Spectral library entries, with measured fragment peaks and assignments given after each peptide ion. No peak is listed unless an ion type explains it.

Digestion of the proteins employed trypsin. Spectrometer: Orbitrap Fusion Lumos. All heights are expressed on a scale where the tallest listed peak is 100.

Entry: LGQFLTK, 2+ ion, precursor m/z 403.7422
101.071(12) immonium Q
101.107(2) immonium K
120.081(78) immonium F
129.102(62) y1-18
130.086(13) y1-17
143.118(12) a2
147.112(26) y1
158.092(2) int(GQ-28)
171.112(16) b2
186.087(31) int(GQ)
187.143(3) int(LT-28)
215.138(4) int(LT)
230.150(10) y2-18
233.164(8) int(FL-28)
248.160(43) y2
261.158(13) int(FL)
299.170(7) b3
309.684(5) y5-18^2
333.155(50) int(GQF)
361.244(24) y3
362.206(5) int(FLT)
418.244(5) a4
446.238(6) b4
508.311(27) y4
618.359(5) y5-18
619.345(12) y5-17
636.368(8) y5
675.382(5) y6-18
676.367(11) y6-17
693.391(100) y6
Confidence: 99%

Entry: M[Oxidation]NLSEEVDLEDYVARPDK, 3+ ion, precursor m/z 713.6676
102.055(11) immonium E
129.102(7) y1-18
130.086(6) y1-17
136.075(32) immonium Y
147.113(12) y1
183.112(7) int(LS-18)
189.086(8) int(SE-28)
198.087(16) b2-64
201.123(19) int(LS)
215.103(7) int(VD)
217.082(15) int(SE)
229.117(8) int(EV)
245.057(14) b2-17
259.092(12) int(EE)
262.085(78) b2
311.171(20) b3-64
344.145(7) int(EVD)
346.124(37) int(SEE)
359.193(26) y3
375.169(49) b3
462.200(6) b4
473.187(7) int(EEVD)
515.293(22) y4
573.230(7) b5-18
586.332(61) y5
603.317(8) y10^2
660.826(9) y11^2
685.398(54) y6
703.259(7) b6-17
720.287(6) b6
774.877(10) y13^2
830.409(9) y14-18^2
848.461(79) y7
917.351(13) b8-17
934.381(16) b8
963.485(100) y8
1074.519(16) y9-18
1092.529(87) y9
1205.610(21) y10
1320.636(59) y11
1419.716(38) y12
1530.735(9) y13-18
1677.799(23) y14
1746.820(9) y15-18
1764.848(89) y15
1877.940(20) y16
Confidence: 99%

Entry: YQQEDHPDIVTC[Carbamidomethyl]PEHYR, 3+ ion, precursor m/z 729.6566
101.070(3) immonium Q
110.071(13) immonium H
133.042(8) immonium C(cam)
136.076(100) immonium Y
173.128(5) int(VT-28)
175.118(10) y1
201.123(6) int(VT)
213.086(7) int(PD)
275.102(15) b2-17
292.128(26) b2
326.170(7) int(PDI)
338.183(5) y2
382.135(4) int(EDH)
420.186(5) b3
431.187(5) y6^2
465.173(12) int(DHPD)
475.241(20) y3
507.199(5) b8^2
510.195(5) int(QEDH)
604.287(7) y4
684.315(6) y5-17
693.827(5) y11^2
701.336(97) y5
753.852(5) y12-17^2
801.310(5) b6
861.366(34) y6
939.418(13) y15-18^2
962.415(63) y7
1013.377(6) b8
1044.464(4) y8-17
1061.489(22) y8
1126.472(5) b9
1174.572(10) y9
1289.591(7) y10
1386.642(60) y11
1523.701(16) y12
1878.806(49) y15-17
1895.824(21) y15
2006.865(27) y16-17
Confidence: 99%

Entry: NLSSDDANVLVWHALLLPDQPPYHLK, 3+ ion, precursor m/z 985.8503
110.071(8) immonium H
136.076(2) immonium Y
159.091(3) immonium W
183.113(20) int(LS-18)
200.139(100) a2
201.123(2) int(LS)
209.103(4) int(HA)
211.107(11) b2-17
213.087(2) int(PD)
228.134(36) b2
251.150(4) int(HL)
297.155(4) b3-18
298.140(4) b3-17
301.115(2) int(DAN)
315.166(6) b3
322.187(3) int(HAL)
324.145(6) int(WH)
327.202(2) int(NVL)
341.142(5) int(PDQ)
358.176(2) int(PPY)
395.185(6) int(WHA)
397.253(9) y3
400.183(2) int(DANV)
405.126(3) int(SSDD)
423.211(3) int(VWH)
435.273(4) int(HALL)
494.249(2) int(VWHA)
495.238(7) int(PPYH)
508.268(3) int(WHAL)
547.783(3) y9^2
608.320(5) int(PPYHL)
657.372(9) y5
754.424(70) y6
821.455(2) y14^2
865.458(34) y7-17
882.488(15) y7
899.381(2) b9-17
997.518(4) y8
1076.548(2) y9-18
1077.537(2) y9-17
1094.560(77) y9
1207.632(23) y10
1320.733(7) y11
1433.813(7) y12
1504.848(17) y13
1641.910(7) y14
1827.968(4) y15
2641.397(11) y23
Confidence: 95%

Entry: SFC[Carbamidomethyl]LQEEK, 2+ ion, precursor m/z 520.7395
101.071(2) immonium Q
102.055(1) immonium E
120.081(13) immonium F
129.102(5) y1-18
130.086(3) y1-17
133.043(16) immonium C(cam)
147.112(7) y1
207.112(100) a2
235.107(8) b2
240.097(1) int(QE-18)
242.149(2) int(LQ)
246.127(10) int(C[Carbamidomethyl]L-28)
258.108(3) int(QE)
258.144(5) y2-18
274.121(5) int(C[Carbamidomethyl]L)
276.155(7) y2
308.105(2) int(FC[Carbamidomethyl])
371.192(2) int(LQE)
394.683(1) y6-18^2
395.133(5) b3
402.180(10) int(C[Carbamidomethyl]LQ)
403.688(5) y6^2
405.198(7) y3
477.218(2) y7^2
515.245(5) y4-18
516.229(11) y4-17
531.220(5) int(C[Carbamidomethyl]LQE)
533.254(14) y4
646.338(27) y5
788.363(3) y6-18
789.343(7) y6-17
806.369(72) y6
953.432(1) y7
Confidence: 99%